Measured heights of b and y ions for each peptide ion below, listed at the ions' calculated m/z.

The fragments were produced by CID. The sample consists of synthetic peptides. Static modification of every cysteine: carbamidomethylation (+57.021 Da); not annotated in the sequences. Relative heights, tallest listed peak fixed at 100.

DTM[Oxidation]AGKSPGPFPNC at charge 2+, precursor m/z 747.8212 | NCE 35
1) 217.082 <1%> = b(2)
2) 293.091 <2%> = y(2)
3) 354.155 <2%> = b(7)^2
4) 364.117 <10%> = b(3)
5) 390.144 <55%> = y(3)
6) 431.192 <1%> = b(9)^2
7) 435.154 <16%> = b(4)
8) 479.719 <2%> = b(10)^2
9) 492.176 <18%> = b(5)
10) 502.237 <1%> = y(9)^2
11) 537.213 <3%> = y(4)
12) 553.253 <4%> = b(11)^2
13) 566.266 <3%> = y(11)^2
14) 601.779 <19%> = b(12)^2
15) 620.271 <25%> = b(6)
16) 634.265 <22%> = y(5)
17) 639.784 <27%> = y(12)^2
18) 658.801 <48%> = b(13)^2
19) 690.308 <41%> = y(13)^2
20) 691.287 <16%> = y(6)
21) 707.303 <87%> = b(7)
22) 788.340 <100%> = y(7)
23) 804.356 <6%> = b(8)
24) 861.377 <16%> = b(9)
25) 875.372 <39%> = y(8)
26) 958.430 <7%> = b(10)
27) 1003.467 <16%> = y(9)
28) 1060.488 <52%> = y(10)
29) 1105.498 <79%> = b(11)
30) 1131.525 <27%> = y(11)
31) 1202.551 <2%> = b(12)
32) 1278.561 <1%> = y(12)
33) 1316.594 <7%> = b(13)

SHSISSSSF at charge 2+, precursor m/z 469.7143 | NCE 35
1) 166.086 <62%> = y(1)
2) 213.111 <1%> = b(4)^2
3) 225.098 <3%> = b(2)
4) 253.118 <52%> = y(2)
5) 300.143 <1%> = b(6)^2
6) 312.130 <2%> = b(3)
7) 340.150 <16%> = y(3)
8) 387.175 <19%> = b(8)^2
9) 425.214 <20%> = b(4)
10) 426.198 <5%> = y(8)^2
11) 427.182 <10%> = y(4)
12) 512.246 <15%> = b(5)
13) 514.214 <17%> = y(5)
14) 599.278 <25%> = b(6)
15) 627.298 <2%> = y(6)
16) 686.310 <48%> = b(7)
17) 714.330 <2%> = y(7)
18) 773.342 <100%> = b(8)

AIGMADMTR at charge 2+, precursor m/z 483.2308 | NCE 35
1) 175.119 <1%> = y(1)
2) 185.128 <17%> = b(2)
3) 242.150 <6%> = b(3)
4) 276.167 <2%> = y(2)
5) 297.139 <8%> = y(5)^2
6) 362.659 <1%> = y(6)^2
7) 373.190 <8%> = b(4)
8) 391.170 <5%> = y(7)^2
9) 407.207 <3%> = y(3)
10) 444.228 <7%> = b(5)
11) 447.712 <5%> = y(8)^2
12) 522.234 <14%> = y(4)
13) 559.254 <2%> = b(6)
14) 593.271 <35%> = y(5)
15) 690.295 <2%> = b(7)
16) 724.312 <5%> = y(6)
17) 781.333 <100%> = y(7)
18) 791.343 <1%> = b(8)
19) 894.417 <1%> = y(8)

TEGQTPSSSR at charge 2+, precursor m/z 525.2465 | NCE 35
1) 175.119 <2%> = y(1)
2) 231.098 <41%> = b(2)
3) 262.151 <4%> = y(2)
4) 288.119 <4%> = b(3)
5) 317.661 <2%> = y(6)^2
6) 349.183 <6%> = y(3)
7) 381.691 <1%> = y(7)^2
8) 410.201 <4%> = y(8)^2
9) 416.178 <25%> = b(4)
10) 436.215 <4%> = y(4)
11) 474.723 <3%> = y(9)^2
12) 517.225 <40%> = b(5)
13) 533.268 <71%> = y(5)
14) 614.278 <1%> = b(6)
15) 634.315 <50%> = y(6)
16) 701.310 <1%> = b(7)
17) 762.374 <4%> = y(7)
18) 788.342 <1%> = b(8)
19) 819.396 <100%> = y(8)
20) 875.374 <1%> = b(9)
21) 948.438 <1%> = y(9)

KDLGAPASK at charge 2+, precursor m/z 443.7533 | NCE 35
1) 147.113 <7%> = y(1)
2) 234.145 <9%> = y(2)
3) 237.140 <1%> = y(5)^2
4) 243.140 <1%> = b(5)^2
5) 244.129 <6%> = b(2)
6) 265.650 <1%> = y(6)^2
7) 305.182 <13%> = y(3)
8) 322.192 <2%> = y(7)^2
9) 327.184 <1%> = b(7)^2
10) 357.213 <25%> = b(3)
11) 402.235 <6%> = y(4)
12) 414.235 <2%> = b(4)
13) 473.272 <1%> = y(5)
14) 485.272 <1%> = b(5)
15) 530.293 <100%> = y(6)
16) 582.325 <1%> = b(6)
17) 643.377 <16%> = y(7)
18) 653.362 <1%> = b(7)
19) 740.394 <7%> = b(8)
20) 758.404 <81%> = y(8)